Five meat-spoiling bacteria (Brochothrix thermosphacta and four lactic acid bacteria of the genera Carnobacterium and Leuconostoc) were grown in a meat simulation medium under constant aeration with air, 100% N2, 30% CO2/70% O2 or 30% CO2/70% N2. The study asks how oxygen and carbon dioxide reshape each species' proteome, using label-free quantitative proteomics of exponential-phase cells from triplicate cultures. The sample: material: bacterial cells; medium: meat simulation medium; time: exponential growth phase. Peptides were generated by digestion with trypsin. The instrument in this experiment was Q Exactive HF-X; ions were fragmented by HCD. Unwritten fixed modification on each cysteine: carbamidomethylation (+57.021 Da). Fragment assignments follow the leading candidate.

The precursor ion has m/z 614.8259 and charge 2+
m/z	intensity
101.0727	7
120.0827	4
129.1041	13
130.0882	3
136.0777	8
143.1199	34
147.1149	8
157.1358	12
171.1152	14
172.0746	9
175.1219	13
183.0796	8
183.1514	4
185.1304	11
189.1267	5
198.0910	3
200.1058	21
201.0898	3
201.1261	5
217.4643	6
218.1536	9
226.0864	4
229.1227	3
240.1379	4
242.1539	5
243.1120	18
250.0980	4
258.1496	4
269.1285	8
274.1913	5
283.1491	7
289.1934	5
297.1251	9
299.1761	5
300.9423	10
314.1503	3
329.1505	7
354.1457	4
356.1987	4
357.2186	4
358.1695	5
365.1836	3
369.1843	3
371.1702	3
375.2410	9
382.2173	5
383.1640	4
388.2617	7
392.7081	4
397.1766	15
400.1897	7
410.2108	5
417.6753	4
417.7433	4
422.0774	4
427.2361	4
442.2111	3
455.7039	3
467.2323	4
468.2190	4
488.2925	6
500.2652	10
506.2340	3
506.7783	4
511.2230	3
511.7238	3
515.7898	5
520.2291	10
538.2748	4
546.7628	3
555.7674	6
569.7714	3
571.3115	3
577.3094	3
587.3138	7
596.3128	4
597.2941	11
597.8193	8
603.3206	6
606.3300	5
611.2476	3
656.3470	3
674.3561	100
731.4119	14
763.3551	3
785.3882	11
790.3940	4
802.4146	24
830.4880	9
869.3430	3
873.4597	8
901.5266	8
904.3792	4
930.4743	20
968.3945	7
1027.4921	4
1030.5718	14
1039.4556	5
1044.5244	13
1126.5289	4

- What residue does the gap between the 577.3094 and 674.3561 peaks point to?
  The observed gap, 97.0467, agrees with the residue mass of proline (P), 97.0528.

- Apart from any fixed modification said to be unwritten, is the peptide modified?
  No, none.

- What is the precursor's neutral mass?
  It is 1227.637 Da, since (m/z − 1.00728) × 2 gives that value.

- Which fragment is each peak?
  [(101.0727, "immonium Q"), (157.1358, "a2"), (175.1219, "y1"), (185.1304, "b2"), (243.1120, "internal ANG"), (274.1913, "y2"), (299.1761, "b3"), (314.1503, "internal ANGA"), (356.1987, "b4"), (371.1702, "internal NGAQ"), (375.2410, "y3"), (392.7081, "y7-H2O 2+"), (410.2108, "b5-NH3"), (427.2361, "b5"), (538.2748, "b6-NH3"), (577.3094, "y5"), (656.3470, "y6-H2O"), (674.3561, "y6"), (785.3882, "y7-NH3"), (802.4146, "y7"), (873.4597, "y8"), (930.4743, "y9"), (1027.4921, "y10-NH3"), (1044.5244, "y10")]

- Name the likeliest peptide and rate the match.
  LANGAQPSDTVR
Probability correct: 0.99

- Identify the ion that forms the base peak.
  m/z 674.3561: y6, the last 6 residues (PSDTVR), charge 1+.